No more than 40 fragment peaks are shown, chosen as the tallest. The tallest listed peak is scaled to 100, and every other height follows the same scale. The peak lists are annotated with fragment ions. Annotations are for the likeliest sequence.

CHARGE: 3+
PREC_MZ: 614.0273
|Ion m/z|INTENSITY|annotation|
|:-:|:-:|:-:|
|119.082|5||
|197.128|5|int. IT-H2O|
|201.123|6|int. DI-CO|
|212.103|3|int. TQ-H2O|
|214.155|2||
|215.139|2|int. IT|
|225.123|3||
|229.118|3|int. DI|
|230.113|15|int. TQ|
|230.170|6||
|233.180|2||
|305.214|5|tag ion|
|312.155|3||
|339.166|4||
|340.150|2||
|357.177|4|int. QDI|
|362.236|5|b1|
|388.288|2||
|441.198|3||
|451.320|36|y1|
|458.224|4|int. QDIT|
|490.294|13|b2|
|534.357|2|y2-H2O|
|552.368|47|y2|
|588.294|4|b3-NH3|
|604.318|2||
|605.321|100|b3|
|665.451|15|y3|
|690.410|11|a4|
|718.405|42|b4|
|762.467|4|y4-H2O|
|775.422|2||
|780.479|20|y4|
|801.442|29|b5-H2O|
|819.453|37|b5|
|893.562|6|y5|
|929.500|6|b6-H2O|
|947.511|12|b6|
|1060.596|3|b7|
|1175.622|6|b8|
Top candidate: [TMTpro]-GQDITQLDLTK[TMTpro]
Reliability: very strong
Not ruled out: nothing close
PTMs: a TMTpro tag on the N-terminus and a TMTpro tag on K11
Chemical formula: C68[13C]14H140N16[15N]4O26
Theoretical neutral mass: 1839.0599 Da
Share of listed intensity explained: 92%
Backbone bonds with an ion: 10 of 10
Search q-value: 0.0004
Organism: Python bivittatus
Stretches of unproven order: none

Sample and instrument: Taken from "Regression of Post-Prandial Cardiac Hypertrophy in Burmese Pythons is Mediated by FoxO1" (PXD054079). Sample organism: Python bivittatus. Experimental condition: material: heart ventricle tissue; mixed: pooled feeding timepoints (TMT multiplex). The enzyme used for digestion was trypsin. Data were collected on Q Exactive HF-X. Fragments with a clear isotope pattern were recalculated as singly charged ions.